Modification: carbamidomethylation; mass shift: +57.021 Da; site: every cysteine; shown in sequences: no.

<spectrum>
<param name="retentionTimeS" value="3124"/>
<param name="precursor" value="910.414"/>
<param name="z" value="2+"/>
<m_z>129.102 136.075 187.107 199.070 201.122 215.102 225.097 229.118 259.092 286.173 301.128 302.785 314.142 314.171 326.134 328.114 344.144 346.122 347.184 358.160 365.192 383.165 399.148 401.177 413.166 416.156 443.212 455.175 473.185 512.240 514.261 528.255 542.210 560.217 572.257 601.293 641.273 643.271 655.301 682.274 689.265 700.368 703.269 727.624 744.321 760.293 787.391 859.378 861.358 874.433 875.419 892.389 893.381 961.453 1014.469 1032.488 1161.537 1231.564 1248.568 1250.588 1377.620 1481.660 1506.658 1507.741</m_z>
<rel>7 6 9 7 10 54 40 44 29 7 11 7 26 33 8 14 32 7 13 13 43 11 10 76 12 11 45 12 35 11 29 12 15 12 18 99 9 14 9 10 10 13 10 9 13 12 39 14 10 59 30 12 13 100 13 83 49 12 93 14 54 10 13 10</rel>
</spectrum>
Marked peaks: 314.142 = y3, 401.177 = y4, 514.261 = y5, 601.293 = y6, 700.368 = y7, 787.391 = y8, 874.433 = y9, 961.453 = y10, 1032.488 = y11, 1161.537 = y12, 1248.568 = y13, 1377.620 = y14, 215.102 = b2, 314.171 = b3, 443.212 = b4, 572.257 = b5, 859.378 = b8, 1506.658 = b15, 383.165 = y4-H2O, 1014.469 = y11-H2O, 641.273 = b6-H2O, 187.107 = a2, 286.173 = a3, 201.122 = int. SI, 225.097 = int. SH, 229.118 = int. VE, 259.092 = int. EE, 326.134 = int. DVE-H2O, 328.114 = int. EES-H2O, 344.144 = int. DVE, 346.122 = int. EES, 358.160 = int. VEE, 473.185 = int. DVEE
ID: VDVEESEASSSVSISHSA
Chance of being right: 99%
Next best: nothing close
Mods: none
Formula: C73H118N20O34
Intensity explained: 75%
Protein match: Lamin-B1 (LMNB1, P20700)
Order taken from the database: V1-D2, H16-A18

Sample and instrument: Organism of origin: Homo sapiens. Experimental condition: strain: K562; treatment: none (nuclear proteome); extract: nuclear extract, FASP digest; method: label-free, SAX fractionation; fraction: SAX pH 5. Tandem mass spectra were obtained by HCD.